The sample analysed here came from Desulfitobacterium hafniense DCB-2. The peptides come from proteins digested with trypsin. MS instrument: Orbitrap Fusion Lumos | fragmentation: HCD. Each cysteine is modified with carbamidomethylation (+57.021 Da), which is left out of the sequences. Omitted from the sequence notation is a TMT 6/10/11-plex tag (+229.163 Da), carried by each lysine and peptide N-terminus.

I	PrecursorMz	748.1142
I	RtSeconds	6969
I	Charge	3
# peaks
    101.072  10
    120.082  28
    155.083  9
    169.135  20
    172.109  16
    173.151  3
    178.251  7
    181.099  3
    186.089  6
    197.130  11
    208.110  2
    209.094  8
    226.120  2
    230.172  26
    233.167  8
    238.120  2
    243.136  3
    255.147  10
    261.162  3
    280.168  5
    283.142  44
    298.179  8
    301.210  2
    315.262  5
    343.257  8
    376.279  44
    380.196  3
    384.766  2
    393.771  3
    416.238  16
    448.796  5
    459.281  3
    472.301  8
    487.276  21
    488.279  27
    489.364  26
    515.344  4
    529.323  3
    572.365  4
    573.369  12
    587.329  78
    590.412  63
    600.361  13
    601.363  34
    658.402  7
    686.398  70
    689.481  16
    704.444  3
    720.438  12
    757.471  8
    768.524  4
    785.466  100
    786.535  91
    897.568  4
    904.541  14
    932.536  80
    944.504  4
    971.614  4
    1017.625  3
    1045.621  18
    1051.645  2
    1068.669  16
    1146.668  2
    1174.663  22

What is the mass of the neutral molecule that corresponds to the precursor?
Neutral mass: 2241.321 Da; formula: (m/z − 1.00728) × 3.

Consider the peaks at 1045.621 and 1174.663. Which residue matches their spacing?
The separation is 129.042, consistent with glutamate (E) at residue mass 129.043.

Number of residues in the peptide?
16 amino acid residues.

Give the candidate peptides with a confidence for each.
LEDVVFIEPGQPVTLK, very high

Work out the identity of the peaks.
{"101.072": "immonium Q", "120.082": "immonium F", "155.083": "int. PG", "169.135": "int. PV-CO", "186.089": "int. GQ", "197.130": "int. PV", "226.120": "int. QP", "230.172": "tag ion", "233.167": "int. FI-CO", "243.136": "int. IE", "261.162": "int. FI", "280.168": "int. PVT-H2O", "283.142": "int. PGQ", "298.179": "int. PVT", "315.262": "a1+", "343.257": "b1+", "376.279": "y1+", "380.196": "int. PGQP", "384.766": "y5-H2O++", "393.771": "y5++", "448.796": "y6-H2O++", "472.301": "b2+", "489.364": "y2+", "587.329": "b3+", "590.412": "y3+", "658.402": "a4+", "686.398": "b4+", "689.481": "y4+", "720.438": "y11-H2O++", "757.471": "a5+", "768.524": "y5-H2O+", "785.466": "b5+", "786.535": "y5+", "897.568": "y6-NH3+", "904.541": "a6+", "932.536": "b6+", "971.614": "y7+", "1017.625": "a7+", "1045.621": "b7+", "1051.645": "y8-NH3+", "1068.669": "y8+", "1146.668": "a8+", "1174.663": "b8+"}

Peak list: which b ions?
b1, b2, b3, b4, b5, b6, b7 and b8.

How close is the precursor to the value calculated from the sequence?
By calculation the m/z is 748.1081, which means an error of +8.1 ppm.

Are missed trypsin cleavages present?
There are none.